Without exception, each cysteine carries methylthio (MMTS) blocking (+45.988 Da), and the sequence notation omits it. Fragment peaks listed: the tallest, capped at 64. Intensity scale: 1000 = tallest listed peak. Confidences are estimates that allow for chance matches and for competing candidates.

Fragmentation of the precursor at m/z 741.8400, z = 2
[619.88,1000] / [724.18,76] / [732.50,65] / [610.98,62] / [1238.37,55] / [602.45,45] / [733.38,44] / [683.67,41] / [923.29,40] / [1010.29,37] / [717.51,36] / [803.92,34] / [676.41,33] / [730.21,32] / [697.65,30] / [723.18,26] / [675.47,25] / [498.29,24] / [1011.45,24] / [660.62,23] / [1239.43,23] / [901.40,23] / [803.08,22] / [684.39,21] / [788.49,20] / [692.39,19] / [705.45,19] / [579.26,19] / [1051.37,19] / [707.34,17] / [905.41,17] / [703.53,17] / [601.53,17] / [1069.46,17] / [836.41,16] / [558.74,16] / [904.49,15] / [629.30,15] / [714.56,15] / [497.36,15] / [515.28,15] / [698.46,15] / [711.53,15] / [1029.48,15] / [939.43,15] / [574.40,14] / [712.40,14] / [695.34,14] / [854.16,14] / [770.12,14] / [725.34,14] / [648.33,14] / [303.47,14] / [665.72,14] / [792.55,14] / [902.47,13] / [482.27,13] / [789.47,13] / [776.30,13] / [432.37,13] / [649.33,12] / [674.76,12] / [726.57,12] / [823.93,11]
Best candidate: MLPMSSEQFEQR (very strong)
PTMs: none
Calculated monoisotopic mass: 1481.6643 Da
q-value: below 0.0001
Protein match: Papilin (BEMITA_LOCUS2594, A0A9P0A3D7)
Residues: 1738-1749
Taxon: Bemisia tabaci
Observed mass: 1481.665 Da
Identified fragments: 619.88 (y10^2), 1238.37 (y10), 923.29 (y7), 1010.29 (y8), 676.41 (y11^2), 1011.45 (y8 iso1), 1239.43 (y10 iso1)

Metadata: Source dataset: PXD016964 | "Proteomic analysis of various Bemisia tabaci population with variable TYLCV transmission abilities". The sample is from Bemisia tabaci. Conditions of this sample: material: whole adult insects; medium: cotton seedlings. Protease for the digest: trypsin. Spectrometer: LTQ Orbitrap Velos. Fragments were measured at unit resolution, so match them within 0.5 m/z.